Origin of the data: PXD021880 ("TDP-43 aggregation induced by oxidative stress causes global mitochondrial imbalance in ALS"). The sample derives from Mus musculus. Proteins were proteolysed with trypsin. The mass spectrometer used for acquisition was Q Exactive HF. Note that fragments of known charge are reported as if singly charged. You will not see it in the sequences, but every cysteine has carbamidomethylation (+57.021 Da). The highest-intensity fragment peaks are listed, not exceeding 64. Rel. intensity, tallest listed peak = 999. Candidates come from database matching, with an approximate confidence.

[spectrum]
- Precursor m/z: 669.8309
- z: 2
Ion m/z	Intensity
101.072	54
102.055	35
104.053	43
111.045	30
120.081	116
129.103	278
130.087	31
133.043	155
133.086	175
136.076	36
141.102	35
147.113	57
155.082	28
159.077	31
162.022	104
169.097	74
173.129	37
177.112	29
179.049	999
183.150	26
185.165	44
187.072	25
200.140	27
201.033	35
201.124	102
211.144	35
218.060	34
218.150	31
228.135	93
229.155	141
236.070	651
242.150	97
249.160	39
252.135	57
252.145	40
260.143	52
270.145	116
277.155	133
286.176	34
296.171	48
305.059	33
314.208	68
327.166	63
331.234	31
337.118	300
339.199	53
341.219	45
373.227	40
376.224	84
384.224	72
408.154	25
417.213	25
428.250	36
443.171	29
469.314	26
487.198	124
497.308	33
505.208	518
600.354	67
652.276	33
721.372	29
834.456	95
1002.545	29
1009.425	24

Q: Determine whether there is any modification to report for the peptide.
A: None to report.

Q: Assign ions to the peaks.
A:
179.049,y(1) +C
236.070,y(2) +G
337.118,y(3) +T
408.154,y(4) +A
505.208,y(5) +P
652.276,y(6) +F
260.143,b(2) +MK
373.227,b(3) +L
600.354,b(5) +NI
834.456,b(7) +SF
1002.545,b(9) +PA
218.060,y(2)-H2O
487.198,y(5)-H2O
141.102,int(PA-CO)
159.077,int(TG)
169.097,int(PA)
173.129,int(IS-CO)
200.140,int(LN-CO)
201.124,int(IS)
228.135,int(LN)
252.135,int(PAT-H2O)
270.145,int(PAT)
327.166,int(PATG)
341.219,int(LNI)
417.213,int(FPAT)
428.250,int(LNIS)
469.314,int(KLNI)
104.053,imm. M
120.081,imm. F
133.043,imm. C(cam)

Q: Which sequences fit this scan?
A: MKLNISFPATGC
Conf.: 99%